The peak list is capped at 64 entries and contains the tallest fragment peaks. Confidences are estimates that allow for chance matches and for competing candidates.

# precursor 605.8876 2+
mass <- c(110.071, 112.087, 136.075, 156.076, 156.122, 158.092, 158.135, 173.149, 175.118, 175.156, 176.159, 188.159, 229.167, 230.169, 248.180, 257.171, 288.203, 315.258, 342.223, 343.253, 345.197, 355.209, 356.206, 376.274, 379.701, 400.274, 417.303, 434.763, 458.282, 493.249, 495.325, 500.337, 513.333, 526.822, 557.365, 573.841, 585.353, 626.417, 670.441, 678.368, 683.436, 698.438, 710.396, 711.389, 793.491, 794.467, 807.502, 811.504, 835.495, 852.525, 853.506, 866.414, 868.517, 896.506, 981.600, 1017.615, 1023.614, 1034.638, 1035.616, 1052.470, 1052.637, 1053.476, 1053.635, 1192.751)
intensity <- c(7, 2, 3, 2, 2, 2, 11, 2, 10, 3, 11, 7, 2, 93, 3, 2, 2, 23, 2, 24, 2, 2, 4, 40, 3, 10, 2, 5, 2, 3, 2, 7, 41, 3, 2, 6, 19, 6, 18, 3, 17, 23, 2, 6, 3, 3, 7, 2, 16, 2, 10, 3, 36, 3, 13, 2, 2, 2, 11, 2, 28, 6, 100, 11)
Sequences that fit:
- (+229.16)-IGQGIHK(+229.16): 99%
Chemical formula: C49[13C]8H97N13[15N]2O13
Share of listed intensity explained: 57%
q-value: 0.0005
Neutral mass: 1209.761 Da
Peak annotations: 110.071: immonium H, 230.169: whole tag, 315.258: a1, 342.223: y4^2, 343.253: b1, 376.274: y1, 400.274: b2, 434.763: y6^2, 495.325: y2-18, 500.337: a3, 513.333: y2, 585.353: b4, 626.417: y3, 670.441: a5, 683.436: y4, 698.438: b5, 794.467: y5-17, 807.502: a6, 811.504: y5, 835.495: b6, 868.517: y6

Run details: Sample from Nematostella vectensis. Digestion enzyme: trypsin. Recorded on Q Exactive.